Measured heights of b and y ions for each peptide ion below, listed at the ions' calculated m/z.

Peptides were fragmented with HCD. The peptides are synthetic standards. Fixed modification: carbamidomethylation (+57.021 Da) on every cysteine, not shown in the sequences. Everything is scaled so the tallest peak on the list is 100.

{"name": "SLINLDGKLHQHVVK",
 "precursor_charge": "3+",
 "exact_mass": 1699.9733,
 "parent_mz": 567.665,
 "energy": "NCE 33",
 "ions": [[147.113, 18, "y1"], [173.128, 100, "y3++"], [201.123, 40, "b2"], [246.181, 14, "y2"], [314.207, 4, "b3"], [345.250, 5, "y3"], [428.250, 2, "b4"], [482.309, 8, "y4"], [494.806, 2, "y8++"], [523.317, 15, "y9++"], [546.314, 3, "b10++"], [580.830, 17, "y10++"], [610.367, 7, "y5"], [637.372, 21, "y11++"], [678.873, 2, "b12++"], [694.394, 55, "y12++"], [747.426, 12, "y6"], [750.936, 42, "y13++"], [860.510, 9, "y7"], [988.605, 1, "y8"], [1045.626, 5, "y9"], [1160.653, 5, "y10"]]}

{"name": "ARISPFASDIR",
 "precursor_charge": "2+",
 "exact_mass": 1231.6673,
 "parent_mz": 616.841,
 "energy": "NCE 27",
 "ions": [[175.119, 4, "y1"], [228.146, 2, "b2"], [288.203, 100, "y2"], [805.420, 3, "y7"], [892.452, 2, "y8"], [945.479, 74, "b9"], [1005.536, 4, "y9"], [1058.563, 2, "b10"]]}

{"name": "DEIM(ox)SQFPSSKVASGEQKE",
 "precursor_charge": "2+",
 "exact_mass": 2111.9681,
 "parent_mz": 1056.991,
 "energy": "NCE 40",
 "ions": [[148.060, 3, "y1"], [245.077, 100, "b2"], [276.155, 30, "y2"], [358.161, 49, "b3"], [404.214, 6, "y3"], [505.196, 19, "b4"], [533.257, 3, "y4"], [590.278, 5, "y5"], [592.228, 4, "b5"], [677.310, 13, "y6"], [748.347, 15, "y7"], [847.416, 7, "y8"], [975.511, 3, "y9"], [1149.575, 3, "y11"], [1246.627, 14, "y12"], [1393.696, 4, "y13"]]}

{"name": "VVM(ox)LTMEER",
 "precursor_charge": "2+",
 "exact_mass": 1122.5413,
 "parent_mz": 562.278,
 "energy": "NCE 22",
 "ions": [[175.119, 5, "y1"], [199.144, 46, "b2"], [304.162, 8, "y2"], [346.180, 52, "b3"], [433.204, 11, "y3"], [459.264, 14, "b4"], [463.210, 92, "y7++"], [512.744, 39, "y8++"], [560.311, 9, "b5"], [564.245, 28, "y4"], [665.292, 50, "y5"], [691.352, 3, "b6"], [778.376, 58, "y6"], [820.394, 3, "b7"], [925.412, 100, "y7"], [949.437, 1, "b8"], [1024.480, 3, "y8"]]}

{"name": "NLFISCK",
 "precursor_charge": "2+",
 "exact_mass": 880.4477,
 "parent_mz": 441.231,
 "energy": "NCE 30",
 "ions": [[147.113, 13, "y1"], [228.134, 24, "b2"], [307.143, 28, "y2"], [375.203, 12, "b3"], [394.175, 76, "y3"], [507.260, 50, "y4"], [654.328, 100, "y5"], [767.412, 5, "y6"]]}

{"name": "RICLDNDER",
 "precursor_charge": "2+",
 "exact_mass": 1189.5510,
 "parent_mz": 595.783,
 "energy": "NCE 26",
 "ions": [[175.119, 10, "y1"], [304.162, 100, "y2"], [533.231, 15, "y4"], [543.307, 2, "b4"], [658.334, 19, "b5"], [772.377, 1, "b6"], [887.404, 80, "b7"], [921.373, 1, "y7"], [1016.447, 7, "b8"], [1034.457, 3, "y8"]]}

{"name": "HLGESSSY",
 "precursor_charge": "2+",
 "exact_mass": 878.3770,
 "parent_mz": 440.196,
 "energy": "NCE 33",
 "ions": [[182.081, 100, "y1"], [251.150, 57, "b2"], [269.113, 26, "y2"], [308.172, 10, "b3"], [437.214, 26, "b4"], [524.246, 13, "b5"], [611.278, 10, "b6"], [698.310, 8, "b7"]]}

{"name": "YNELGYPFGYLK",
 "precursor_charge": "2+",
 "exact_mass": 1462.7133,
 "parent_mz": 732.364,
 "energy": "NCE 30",
 "ions": [[147.113, 6, "y1"], [260.197, 10, "y2"], [278.114, 66, "b2"], [407.156, 56, "b3"], [423.260, 5, "y3"], [480.282, 14, "y4"], [520.240, 4, "b4"], [577.262, 3, "b5"], [627.350, 4, "y5"], [724.403, 98, "y6"], [740.325, 2, "b6"], [887.466, 22, "y7"], [944.488, 100, "y8"], [1057.572, 41, "y9"], [1186.614, 28, "y10"], [1300.657, 6, "y11"]]}